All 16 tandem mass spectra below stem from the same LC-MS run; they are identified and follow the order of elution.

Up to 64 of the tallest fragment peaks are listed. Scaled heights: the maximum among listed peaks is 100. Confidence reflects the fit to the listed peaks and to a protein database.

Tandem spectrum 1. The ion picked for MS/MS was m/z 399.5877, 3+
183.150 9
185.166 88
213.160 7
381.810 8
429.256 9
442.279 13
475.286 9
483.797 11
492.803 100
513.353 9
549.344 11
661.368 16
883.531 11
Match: VITGANKRPLK
Confidence: good
Chemical formula: C53H97N17O14 | Protein: DNA-directed RNA polymerase subunit beta' (rpoC, Q5LMQ6)
Assigned peaks:
- y4, 513.353
- y8^2, 442.279
- y9^2, 492.803
- y10^2, 549.344
- b2, 213.160
- y9-H2O^2, 483.797
- a2, 185.166

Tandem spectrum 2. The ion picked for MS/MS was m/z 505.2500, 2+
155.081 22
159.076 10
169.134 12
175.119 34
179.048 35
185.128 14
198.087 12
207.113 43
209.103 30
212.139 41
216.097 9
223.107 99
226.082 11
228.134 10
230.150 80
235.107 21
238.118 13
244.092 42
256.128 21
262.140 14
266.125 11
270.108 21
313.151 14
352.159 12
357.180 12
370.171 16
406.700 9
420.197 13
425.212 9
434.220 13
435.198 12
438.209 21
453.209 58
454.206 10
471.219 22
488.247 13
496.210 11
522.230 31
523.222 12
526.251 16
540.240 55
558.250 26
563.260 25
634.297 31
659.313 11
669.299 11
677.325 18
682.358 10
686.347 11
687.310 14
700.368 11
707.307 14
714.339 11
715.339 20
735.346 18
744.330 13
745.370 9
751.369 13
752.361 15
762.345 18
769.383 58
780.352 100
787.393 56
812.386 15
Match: TKPGTGGTSFG
Confidence: good
Chemical formula: C43H68N12O16 | Protein: DUF1330 domain-containing protein (SPO2906, Q5LPE2)
Assigned peaks:
- y2, 223.107
- y9, 780.352
- b2, 230.150
- b8, 700.368
- b9, 787.393
- y9-H2O, 762.345
- b2-H2O, 212.139
- b9-H2O, 769.383
- internal-GTG-H2O, 198.087
- internal-GTG, 216.097
- internal-PGT-H2O, 238.118
- internal-PGT, 256.128
- internal-PGTG, 313.151
- internal-PGTGG, 370.171
- internal-PGTGGT, 471.219
Probably mixed in: AHGATPGDATAEQMR, charge 3, m/z 504.90; its peaks: y1 175.119, b2 209.103, b3 266.125, y3 434.220, b5 438.209, y4 563.260, y5 634.297, b8 707.307, y6 735.346

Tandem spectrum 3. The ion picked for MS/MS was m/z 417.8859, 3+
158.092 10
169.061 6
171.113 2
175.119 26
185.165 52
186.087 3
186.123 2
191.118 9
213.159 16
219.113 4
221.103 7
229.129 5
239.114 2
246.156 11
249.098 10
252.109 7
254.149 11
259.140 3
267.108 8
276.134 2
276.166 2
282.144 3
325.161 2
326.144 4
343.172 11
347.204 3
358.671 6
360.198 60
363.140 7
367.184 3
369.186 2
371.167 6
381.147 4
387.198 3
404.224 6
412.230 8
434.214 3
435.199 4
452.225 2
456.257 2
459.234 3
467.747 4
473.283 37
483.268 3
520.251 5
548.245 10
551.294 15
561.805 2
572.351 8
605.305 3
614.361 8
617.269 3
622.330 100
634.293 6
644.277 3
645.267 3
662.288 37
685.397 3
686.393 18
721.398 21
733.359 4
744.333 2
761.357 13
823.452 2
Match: EGIEHNVLNAR
Confidence: firm
Chemical formula: C52H86N18O18 | Protein: Protein translocase subunit SecA 1 (secA1, Q5LWK0)
Assigned peaks:
- y1, 175.119
- y2, 246.156
- y3, 360.198
- y4, 473.283
- y5, 572.351
- y6, 686.393
- y7, 823.452
- y7^2, 412.230
- y10^2, 561.805
- y1-NH3, 158.092
- y2-NH3, 229.129
- y3-NH3, 343.172
- y4-NH3, 456.257
- y8-H2O^2, 467.747
- b2-H2O, 169.061
- b3-H2O, 282.144
- b5-H2O, 548.245
- b6-H2O, 662.288
- b7-H2O, 761.357
- internal-GI, 171.113
- internal-NA, 186.087
- internal-EH-CO, 239.114
- internal-EH-H2O, 249.098
- internal-HN, 252.109
- internal-EH, 267.108
Probably mixed in: IVAFQTR, charge 2, m/z 417.75; its peaks: b2 213.159, y2 276.166, y3 404.224, y4 551.294, y5 622.330, y6 721.398

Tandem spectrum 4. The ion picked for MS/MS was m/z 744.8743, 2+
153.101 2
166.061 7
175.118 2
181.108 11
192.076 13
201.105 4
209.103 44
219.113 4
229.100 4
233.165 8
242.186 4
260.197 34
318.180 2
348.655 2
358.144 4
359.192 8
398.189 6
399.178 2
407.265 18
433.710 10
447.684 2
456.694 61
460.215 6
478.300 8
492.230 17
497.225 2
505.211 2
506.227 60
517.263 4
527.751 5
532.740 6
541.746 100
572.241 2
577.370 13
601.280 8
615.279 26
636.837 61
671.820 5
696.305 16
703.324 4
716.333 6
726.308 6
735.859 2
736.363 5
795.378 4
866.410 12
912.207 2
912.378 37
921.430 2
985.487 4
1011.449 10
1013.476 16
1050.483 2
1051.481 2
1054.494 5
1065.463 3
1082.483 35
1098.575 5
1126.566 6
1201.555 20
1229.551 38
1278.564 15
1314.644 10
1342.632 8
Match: TDSRHEADVAFIK
Confidence: firm
Chemical formula: C64H101N19O22 | Protein: Biotin carboxyl carrier protein of acetyl-CoA carboxylase (accB, Q5LUP2)
Assigned peaks:
- y2, 260.197
- y3, 407.265
- y4, 478.300
- y5, 577.370
- y11^2, 636.837
- b4, 460.215
- b6, 726.308
- b7^2, 399.178
- b8, 912.378
- b8^2, 456.694
- b9, 1011.449
- b9^2, 506.227
- b10, 1082.483
- b10^2, 541.746
- b11, 1229.551
- b11^2, 615.279
- b12, 1342.632
- b12^2, 671.820
- y2-H2O, 242.186
- b8-H2O^2, 447.684
- b9-H2O^2, 497.225
- b10-NH3, 1065.463
- b10-H2O^2, 532.740
- a10, 1054.494
- a11, 1201.555
- a12, 1314.644
- precursor-NH3^2, 736.363
- internal-AF, 219.113
- internal-VAF, 318.180
Probably mixed in: AHPMEFAGESAPDK, charge 2, m/z 743.83; its peaks: b2 209.103, y3 359.192, y5 517.263, y7 703.324, y9 921.430, y12 1278.564

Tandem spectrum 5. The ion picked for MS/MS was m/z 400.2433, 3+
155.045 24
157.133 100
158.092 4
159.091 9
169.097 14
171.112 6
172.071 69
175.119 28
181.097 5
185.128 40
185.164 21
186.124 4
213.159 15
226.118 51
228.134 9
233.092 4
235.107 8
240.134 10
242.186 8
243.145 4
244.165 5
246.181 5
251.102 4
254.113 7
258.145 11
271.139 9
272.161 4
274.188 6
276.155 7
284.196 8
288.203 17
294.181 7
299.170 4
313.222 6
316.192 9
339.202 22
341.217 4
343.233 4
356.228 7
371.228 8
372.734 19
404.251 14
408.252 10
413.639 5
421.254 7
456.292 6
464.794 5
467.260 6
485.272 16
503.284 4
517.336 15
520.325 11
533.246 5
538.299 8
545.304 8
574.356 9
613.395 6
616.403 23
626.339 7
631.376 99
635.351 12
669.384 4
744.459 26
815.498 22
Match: GNVLAIGGLKEK
Confidence: firm
Chemical formula: C53H95N15O16 | Protein: Lon protease (lon, Q5LQ83)
Assigned peaks:
- y2, 276.155
- y3, 404.251
- y4, 517.336
- y5, 574.356
- y6, 631.376
- y6^2, 316.192
- y7, 744.459
- y7^2, 372.734
- y8, 815.498
- y8^2, 408.252
- y9^2, 464.794
- b2, 172.071
- b3, 271.139
- y2-H2O, 258.145
- b2-NH3, 155.045
- b3-NH3, 254.113
- a3, 243.145
- internal-IGG, 228.134
- internal-VLA, 284.196
- internal-AIGG, 299.170
- internal-IGGL, 341.217
- internal-GGLK, 356.228
- internal-LKE, 371.228

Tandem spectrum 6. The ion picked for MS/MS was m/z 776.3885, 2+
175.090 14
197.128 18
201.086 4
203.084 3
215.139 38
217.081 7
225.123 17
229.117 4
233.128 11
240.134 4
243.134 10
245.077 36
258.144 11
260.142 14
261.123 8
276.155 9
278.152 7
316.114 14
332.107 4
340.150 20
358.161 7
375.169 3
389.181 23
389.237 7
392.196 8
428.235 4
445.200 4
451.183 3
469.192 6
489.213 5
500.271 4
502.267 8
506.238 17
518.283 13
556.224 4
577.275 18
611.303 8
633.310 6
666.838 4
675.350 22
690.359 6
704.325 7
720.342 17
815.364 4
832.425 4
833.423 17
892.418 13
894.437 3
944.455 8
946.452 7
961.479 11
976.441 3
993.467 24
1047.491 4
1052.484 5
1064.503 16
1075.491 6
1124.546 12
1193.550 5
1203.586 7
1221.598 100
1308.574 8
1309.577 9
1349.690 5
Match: AMKPYQLSDELEK
Confidence: firm
Chemical formula: C68H110N16O23S | Protein: Oligoendopeptidase F (pepF, Q5LTK1)
Assigned peaks:
- y2, 276.155
- y3, 389.237
- y4, 518.283
- y5, 633.310
- y6, 720.342
- y7, 833.423
- y8, 961.479
- y9, 1124.546
- y10, 1221.598
- y10^2, 611.303
- y11, 1349.690
- y11^2, 675.350
- b2, 203.084
- b4, 428.235
- y2-H2O, 258.144
- y4-H2O, 500.271
- y8-NH3, 944.455
- y10-H2O, 1203.586
- y11-NH3^2, 666.838
- a2, 175.090
- internal-SDE, 332.107
- internal-PYQ, 389.181
- internal-PYQL, 502.267
- internal-PYQLSD, 704.325
Probably mixed in: ELDEATDSLANNMK, charge 2, m/z 775.85; its peaks: b2 243.134, y2 278.152, b3 358.161, y3 392.196, y4 506.238, y5 577.275, y6 690.359, y8 892.418, y9 993.467, y10 1064.503, y11 1193.550, y12 1308.574

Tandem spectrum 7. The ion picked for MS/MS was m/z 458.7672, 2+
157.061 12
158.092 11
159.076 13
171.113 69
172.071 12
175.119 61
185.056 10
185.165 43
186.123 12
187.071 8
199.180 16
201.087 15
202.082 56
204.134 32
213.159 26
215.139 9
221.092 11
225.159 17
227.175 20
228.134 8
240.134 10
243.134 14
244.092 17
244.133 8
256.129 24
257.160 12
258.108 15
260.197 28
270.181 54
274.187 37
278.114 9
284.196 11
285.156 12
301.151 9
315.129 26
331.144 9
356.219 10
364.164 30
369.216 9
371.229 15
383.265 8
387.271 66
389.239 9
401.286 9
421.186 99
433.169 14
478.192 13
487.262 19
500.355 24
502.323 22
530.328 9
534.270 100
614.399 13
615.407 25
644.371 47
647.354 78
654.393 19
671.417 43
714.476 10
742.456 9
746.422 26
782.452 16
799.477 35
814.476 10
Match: GLVLLGC[+57.0215]GK
Confidence: firm
Chemical formula: C40H73N11O11S | Protein: Pyrroline-5-carboxylate reductase (proC, Q5LUZ1)
Assigned peaks:
- y2, 204.134
- y3, 364.164
- y4, 421.186
- y5, 534.270
- y6, 647.354
- y7, 746.422
- b2, 171.113
- b3, 270.181
- b4, 383.265
- y2-H2O, 186.123
- internal-LLG, 284.196
- internal-LGC[+57.0215], 331.144
Probably mixed in: YGGEAVGAGNILVR, charge 3, m/z 459.25; its peaks: y1 175.119, b2 221.092, y2 274.187, b3 278.114, y3 387.271, b5 478.192, y4 500.355, y5 614.399, y6 671.417, y7 742.456, y8 799.477

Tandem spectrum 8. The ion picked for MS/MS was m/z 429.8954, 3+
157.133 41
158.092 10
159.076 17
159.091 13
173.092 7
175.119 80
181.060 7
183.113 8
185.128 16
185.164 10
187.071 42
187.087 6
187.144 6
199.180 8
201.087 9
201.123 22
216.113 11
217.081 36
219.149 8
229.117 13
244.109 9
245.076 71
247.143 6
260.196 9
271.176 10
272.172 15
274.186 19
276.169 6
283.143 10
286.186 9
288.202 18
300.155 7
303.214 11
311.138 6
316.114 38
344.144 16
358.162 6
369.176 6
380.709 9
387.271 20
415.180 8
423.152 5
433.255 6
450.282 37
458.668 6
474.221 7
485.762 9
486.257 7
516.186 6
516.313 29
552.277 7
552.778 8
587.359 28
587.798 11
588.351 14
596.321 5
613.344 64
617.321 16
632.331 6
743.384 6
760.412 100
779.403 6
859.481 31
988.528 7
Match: LADEVFYFKR
Confidence: firm
Chemical formula: C62H90N14O16 | Protein: Glutamine synthetase family protein (SPO1300, Q5LTW2)
Assigned peaks:
- y1, 175.119
- y2, 303.214
- y3, 450.282
- y4, 613.344
- y5, 760.412
- y5^2, 380.709
- y6, 859.481
- y7, 988.528
- y8^2, 552.277
- y9^2, 587.798
- b2, 185.128
- b3, 300.155
- y1-NH3, 158.092
- y2-NH3, 286.186
- y3-NH3, 433.255
- y4-NH3, 596.321
- y5-NH3, 743.384
- y7-H2O^2, 485.762
- y7-NH3^2, 486.257
- a2, 157.133
- internal-AD-CO, 159.076
- internal-AD, 187.071
- internal-EV-CO, 201.123
- internal-DE-CO, 217.081
- internal-VF-CO, 219.149
- internal-EV, 229.117
- internal-DE, 245.076
- internal-VF, 247.143
- internal-FK, 276.169
- internal-FY-CO, 283.143
- internal-FY, 311.138
- internal-ADE, 316.114
- internal-DEV, 344.144
- internal-ADEV, 415.180
- y8^2 13C, 552.778

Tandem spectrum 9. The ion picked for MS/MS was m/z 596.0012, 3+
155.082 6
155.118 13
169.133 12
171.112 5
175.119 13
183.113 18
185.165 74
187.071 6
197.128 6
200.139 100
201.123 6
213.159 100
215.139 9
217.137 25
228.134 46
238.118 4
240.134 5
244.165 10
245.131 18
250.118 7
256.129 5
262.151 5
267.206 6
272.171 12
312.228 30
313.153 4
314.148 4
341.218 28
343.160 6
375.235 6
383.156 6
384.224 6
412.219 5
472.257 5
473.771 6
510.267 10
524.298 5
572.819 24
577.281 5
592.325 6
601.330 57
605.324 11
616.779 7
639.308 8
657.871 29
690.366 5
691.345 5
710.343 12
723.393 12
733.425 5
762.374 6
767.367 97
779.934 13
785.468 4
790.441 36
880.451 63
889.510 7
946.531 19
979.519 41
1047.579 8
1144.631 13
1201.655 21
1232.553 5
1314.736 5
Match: NILMIGPTGVGKTEISR
Confidence: firm
Chemical formula: C77H136N22O24S | Protein: ATP-dependent protease ATPase subunit HslU (hslU, Q5LLP0)
Assigned peaks:
- y1, 175.119
- y2, 262.151
- y3, 375.235
- y5, 605.324
- y6, 733.425
- y7, 790.441
- y8, 889.510
- y9, 946.531
- y9^2, 473.771
- y10, 1047.579
- y10^2, 524.298
- y11, 1144.631
- y11^2, 572.819
- y12, 1201.655
- y12^2, 601.330
- y13, 1314.736
- y13^2, 657.871
- y14^2, 723.393
- y15^2, 779.934
- b2, 228.134
- b3, 341.218
- b4, 472.257
- y12-H2O^2, 592.325
- b9-NH3, 880.451
- b10-NH3, 979.519
- a2, 200.139
- internal-GP, 155.082
- internal-IG, 171.112
- internal-IS-H2O, 183.113
- internal-IS, 201.123
- internal-LM-CO, 217.137
- internal-GPT-H2O, 238.118
- internal-LM, 245.131
- internal-GPT, 256.129
- internal-GPTG, 313.153
- internal-PTGVG, 412.219

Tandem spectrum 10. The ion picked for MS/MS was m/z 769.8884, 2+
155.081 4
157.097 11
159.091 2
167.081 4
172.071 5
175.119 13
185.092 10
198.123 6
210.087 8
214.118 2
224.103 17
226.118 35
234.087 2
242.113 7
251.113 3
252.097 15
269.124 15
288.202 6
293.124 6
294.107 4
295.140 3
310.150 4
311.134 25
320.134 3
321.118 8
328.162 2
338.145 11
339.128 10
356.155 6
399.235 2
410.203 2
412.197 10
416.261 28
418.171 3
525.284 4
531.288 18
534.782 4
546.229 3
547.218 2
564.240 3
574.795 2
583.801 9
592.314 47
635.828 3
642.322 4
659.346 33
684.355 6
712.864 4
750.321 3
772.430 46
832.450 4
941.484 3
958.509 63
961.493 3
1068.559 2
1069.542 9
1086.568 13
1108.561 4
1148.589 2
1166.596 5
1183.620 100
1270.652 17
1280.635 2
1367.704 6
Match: NGPSPQWLQDQLR
Confidence: firm
Chemical formula: C67H103N21O21 | Protein: Phenylalanine--tRNA ligase beta subunit (pheT, Q5LMS3)
Assigned peaks:
- y1, 175.119
- y2, 288.202
- y3, 416.261
- y4, 531.288
- y5, 659.346
- y6, 772.430
- y7, 958.509
- y8, 1086.568
- y9, 1183.620
- y9^2, 592.314
- y10, 1270.652
- y10^2, 635.828
- y11, 1367.704
- y11^2, 684.355
- y12^2, 712.864
- b2, 172.071
- b3, 269.124
- b4, 356.155
- y3-NH3, 399.235
- y5-NH3, 642.322
- y7-NH3, 941.484
- y8-H2O, 1068.559
- y8-NH3, 1069.542
- y8-H2O^2, 534.782
- y9-NH3, 1166.596
- y9-NH3^2, 583.801
- b3-H2O, 251.113
- b3-NH3, 252.097
- b4-H2O, 338.145
- b4-NH3, 339.128
- b6-NH3, 564.240
- b7-NH3, 750.321
- a4, 328.162
- internal-GP, 155.081
- internal-PS-CO, 157.097
- internal-PS-H2O, 167.081
- internal-PS, 185.092
- internal-PQ-CO, 198.123
- internal-GPS-H2O, 224.103
- internal-PQ, 226.118
- internal-GPS, 242.113
- internal-PSPQ, 410.203
- internal-PQW, 412.197
- internal-PQWL, 525.284
- Imm-W, 159.091

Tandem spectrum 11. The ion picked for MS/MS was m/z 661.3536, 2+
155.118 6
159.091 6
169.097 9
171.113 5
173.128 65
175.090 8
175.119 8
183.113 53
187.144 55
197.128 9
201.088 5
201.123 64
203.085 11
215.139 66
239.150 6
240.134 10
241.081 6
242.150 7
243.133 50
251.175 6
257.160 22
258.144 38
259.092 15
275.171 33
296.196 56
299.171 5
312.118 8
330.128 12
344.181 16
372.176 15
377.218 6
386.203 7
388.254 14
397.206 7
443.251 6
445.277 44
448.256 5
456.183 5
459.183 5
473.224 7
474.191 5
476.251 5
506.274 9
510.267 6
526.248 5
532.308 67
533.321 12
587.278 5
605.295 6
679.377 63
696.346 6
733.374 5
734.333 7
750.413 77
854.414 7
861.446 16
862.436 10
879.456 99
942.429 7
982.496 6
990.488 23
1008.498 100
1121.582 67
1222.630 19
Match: VTLEEAFSGLQK
Confidence: firm
Chemical formula: C59H96N14O20 | Protein: Chaperone protein DnaJ (dnaJ, Q5LWJ5)
Assigned peaks:
- y2, 275.171
- y3, 388.254
- y4, 445.277
- y5, 532.308
- y6, 679.377
- y7, 750.413
- y8, 879.456
- y9, 1008.498
- y10, 1121.582
- y11, 1222.630
- b2, 201.123
- b4, 443.251
- y2-H2O, 257.160
- y2-NH3, 258.144
- y8-H2O, 861.446
- y8-NH3, 862.436
- y9-H2O, 990.488
- b2-H2O, 183.113
- b3-H2O, 296.196
- a2, 173.128
- internal-GL, 171.113
- internal-TL-CO, 187.144
- internal-TL-H2O, 197.128
- internal-EA, 201.088
- internal-TL, 215.139
- internal-EE-H2O, 241.081
- internal-LQ, 242.150
- internal-LE, 243.133
- internal-EE, 259.092
- internal-GLQ, 299.171
- internal-EEA-H2O, 312.118
- internal-EEA, 330.128
- internal-TLE, 344.181
- internal-LEE, 372.176
- internal-SGLQ, 386.203
- internal-TLEE, 473.224

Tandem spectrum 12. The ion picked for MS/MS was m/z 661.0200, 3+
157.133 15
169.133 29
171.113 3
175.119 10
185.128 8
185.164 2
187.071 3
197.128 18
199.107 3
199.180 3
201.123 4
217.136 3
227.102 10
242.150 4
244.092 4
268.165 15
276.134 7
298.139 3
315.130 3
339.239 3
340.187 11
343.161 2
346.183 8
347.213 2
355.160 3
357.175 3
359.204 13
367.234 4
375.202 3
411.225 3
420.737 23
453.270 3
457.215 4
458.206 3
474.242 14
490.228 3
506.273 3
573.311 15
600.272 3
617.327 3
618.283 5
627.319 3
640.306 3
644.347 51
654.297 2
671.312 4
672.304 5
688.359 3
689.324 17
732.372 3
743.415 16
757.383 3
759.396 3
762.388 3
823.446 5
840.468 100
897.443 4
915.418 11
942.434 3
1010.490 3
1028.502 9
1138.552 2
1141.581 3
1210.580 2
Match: AGFVDQAPELIPVAVQGNR
Confidence: firm
Chemical formula: C88H141N25O27 | Protein: OmpA domain protein (SPO0055, Q5LWK2)
Assigned peaks:
- y1, 175.119
- y3, 346.183
- y4, 474.242
- y5, 573.311
- y6, 644.347
- y7, 743.415
- y8, 840.468
- y8^2, 420.737
- b3, 276.134
- b4, 375.202
- b5, 490.228
- b6, 618.283
- b7, 689.324
- b9, 915.418
- b10, 1028.502
- b11, 1141.581
- y4-NH3, 457.215
- y6-NH3, 627.319
- y8-NH3, 823.446
- b6-H2O, 600.272
- b7-H2O, 671.312
- b7-NH3, 672.304
- b10-H2O, 1010.490
- internal-PV-CO, 169.133
- internal-VA, 171.113
- internal-PV, 197.128
- internal-PE-CO, 199.107
- internal-PE, 227.102
- internal-DQ, 244.092
- internal-PVA, 268.165
- internal-APE, 298.139
- internal-DQA, 315.130
- internal-PEL, 340.187
- internal-VDQ, 343.161
- internal-PVAV, 367.234
- internal-APEL, 411.225
- internal-PELI, 453.270

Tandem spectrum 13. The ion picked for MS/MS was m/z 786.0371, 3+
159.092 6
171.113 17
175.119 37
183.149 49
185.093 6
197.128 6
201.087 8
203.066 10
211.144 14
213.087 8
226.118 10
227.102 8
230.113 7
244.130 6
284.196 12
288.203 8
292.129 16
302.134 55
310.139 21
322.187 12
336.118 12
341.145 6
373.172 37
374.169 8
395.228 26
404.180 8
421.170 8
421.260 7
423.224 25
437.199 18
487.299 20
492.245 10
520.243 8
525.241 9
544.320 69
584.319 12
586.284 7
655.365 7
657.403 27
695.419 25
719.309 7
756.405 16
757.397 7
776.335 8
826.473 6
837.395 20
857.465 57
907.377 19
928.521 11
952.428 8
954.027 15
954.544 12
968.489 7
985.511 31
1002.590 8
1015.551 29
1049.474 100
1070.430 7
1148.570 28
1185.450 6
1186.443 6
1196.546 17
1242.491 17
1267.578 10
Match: TPMGGFQGMYDGVSAAELGGAAIR
Confidence: firm
Chemical formula: C101H158N28O33S2 | Protein: Acetyl-CoA C-acetyltransferase (SPO3408, Q5LN04)
Assigned peaks:
- y1, 175.119
- y2, 288.203
- y5, 487.299
- y6, 544.320
- y7, 657.403
- y10, 928.521
- y11, 1015.551
- b7, 719.309
- b8, 776.335
- b9, 907.377
- b10, 1070.430
- b12, 1242.491
- a2, 171.113
- internal-GVS-H2O, 226.118
- internal-SAA, 230.113
- internal-GVS, 244.130
- internal-YDG, 336.118
Probably mixed in: SDVAFPDSVVDMMR, charge 2, m/z 784.86; its peaks: b2 203.066, b3 302.134, b4 373.172, y3 437.199, b5 520.243, y7 837.395, y9 1049.474, y10 1196.546, y11 1267.578

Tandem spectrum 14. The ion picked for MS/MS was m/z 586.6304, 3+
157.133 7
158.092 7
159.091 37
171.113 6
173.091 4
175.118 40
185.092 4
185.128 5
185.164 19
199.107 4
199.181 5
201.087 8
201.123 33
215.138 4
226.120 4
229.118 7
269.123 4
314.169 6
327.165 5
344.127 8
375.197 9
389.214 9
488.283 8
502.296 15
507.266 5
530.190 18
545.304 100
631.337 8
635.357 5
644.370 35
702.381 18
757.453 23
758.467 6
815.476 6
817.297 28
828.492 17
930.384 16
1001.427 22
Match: DPMDADTALALVGLAER
Confidence: firm
Chemical formula: C74H124N20O27S | Protein: ABC transporter, ATP-binding protein (SPO1495, Q5LTB9)
Assigned peaks:
- y1, 175.118
- y3, 375.197
- y4, 488.283
- y5, 545.304
- y6, 644.370
- y7, 757.453
- y8, 828.492
- b3, 344.127
- b5, 530.190
- b8, 817.297
- b9, 930.384
- b10, 1001.427
- y1-NH3, 158.092
- a2, 185.092
- internal-AL-CO, 157.133
- internal-GL, 171.113
- internal-TA, 173.091
- internal-AL, 185.128
- internal-AE, 201.087
- internal-LAE, 314.169

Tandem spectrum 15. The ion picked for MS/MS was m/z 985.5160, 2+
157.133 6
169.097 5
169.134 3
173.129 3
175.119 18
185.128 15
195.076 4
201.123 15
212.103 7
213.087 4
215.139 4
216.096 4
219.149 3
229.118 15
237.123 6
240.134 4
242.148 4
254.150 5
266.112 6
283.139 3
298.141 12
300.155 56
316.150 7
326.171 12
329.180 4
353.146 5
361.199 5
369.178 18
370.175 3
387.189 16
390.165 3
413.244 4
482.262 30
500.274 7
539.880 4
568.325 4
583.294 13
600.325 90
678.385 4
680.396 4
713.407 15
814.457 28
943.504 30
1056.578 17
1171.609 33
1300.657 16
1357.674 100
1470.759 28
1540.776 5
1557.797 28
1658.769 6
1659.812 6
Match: ALDLSLGEDLETLPAAWR
Confidence: firm
Chemical formula: C88H140N22O29 | Protein: Orc1-like AAA ATPase domain-containing protein (SPOA0203, Q5LL26)
Assigned peaks:
- y1, 175.119
- y2, 361.199
- y5, 600.325
- y6, 713.407
- y7, 814.457
- y8, 943.504
- y9, 1056.578
- y10, 1171.609
- y11, 1300.657
- y12, 1357.674
- y13, 1470.759
- y14, 1557.797
- b2, 185.128
- b3, 300.155
- b4, 413.244
- b5, 500.274
- y5-NH3, 583.294
- y14-NH3, 1540.776
- b5-H2O, 482.262
- a2, 157.133
- internal-PA, 169.097
- internal-LS-CO, 173.129
- internal-LS, 201.123
- internal-TL, 215.139
- internal-LD, 229.118
- internal-PAA, 240.134
- internal-DLS-H2O, 298.141
- internal-DLS, 316.150
- internal-SLGE, 387.189

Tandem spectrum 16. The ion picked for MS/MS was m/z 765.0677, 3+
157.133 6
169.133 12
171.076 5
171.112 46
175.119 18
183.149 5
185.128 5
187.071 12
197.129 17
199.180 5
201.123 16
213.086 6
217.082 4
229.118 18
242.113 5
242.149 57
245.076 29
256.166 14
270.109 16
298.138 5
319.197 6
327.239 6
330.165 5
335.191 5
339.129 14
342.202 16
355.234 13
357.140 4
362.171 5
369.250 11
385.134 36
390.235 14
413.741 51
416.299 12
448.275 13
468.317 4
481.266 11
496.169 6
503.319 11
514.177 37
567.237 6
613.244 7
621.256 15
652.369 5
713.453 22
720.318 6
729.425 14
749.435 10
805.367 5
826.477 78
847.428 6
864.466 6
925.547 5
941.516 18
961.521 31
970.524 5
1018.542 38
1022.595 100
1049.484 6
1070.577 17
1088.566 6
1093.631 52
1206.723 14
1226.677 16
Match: TSAMTEVLTDLLGPDTSILTSK
Confidence: good
Chemical formula: C98H169N23O37S | Protein: Phytanoyl-CoA dioxygenase family protein (SPO2415, Q5LQS3)
Assigned peaks:
- y3, 335.191
- y4, 448.275
- y7, 749.435
- y8, 864.466
- y9, 961.521
- y9^2, 481.266
- y10, 1018.542
- b6, 621.256
- b7, 720.318
- b10, 1049.484
- y8-NH3, 847.428
- y12-H2O, 1226.677
- b2-H2O, 171.076
- b3-H2O, 242.113
Probably mixed in: VAALLSGDVDFIAPVPPTDLKR, charge 3, m/z 765.43; its peaks: b2 171.112, y1 175.119, b3 242.149, b4 355.234, y3 416.299, b5 468.317, y6 729.425, y7 826.477, y8 925.547, y9 1022.595, b11 1088.566, y10 1093.631, y11 1206.723

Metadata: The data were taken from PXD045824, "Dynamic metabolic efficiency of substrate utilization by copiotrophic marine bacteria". The study's record names Alteromonas macleodii and Ruegeria pomeroyi DSS-3. Two copiotrophic marine bacteria, Ruegeria pomeroyi DSS-3 and Alteromonas macleodii MIT1002, were grown in batch culture on glucose, acetate, or both at equal carbon equivalents. Growth, uptake, respiration and gene and protein expression were followed through the growth cycle to understand determinants of bacterial growth and carbon use efficiency. Proteomes of biological triplicates were measured by label-free LC-MS/MS. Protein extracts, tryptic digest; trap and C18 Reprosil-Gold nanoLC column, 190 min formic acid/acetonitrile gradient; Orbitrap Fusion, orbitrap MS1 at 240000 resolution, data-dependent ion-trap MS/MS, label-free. Conditions of this sample: strain: DSS-3; material: cells; medium: acetate. Digest: trypsin. MS instrument: Orbitrap Fusion.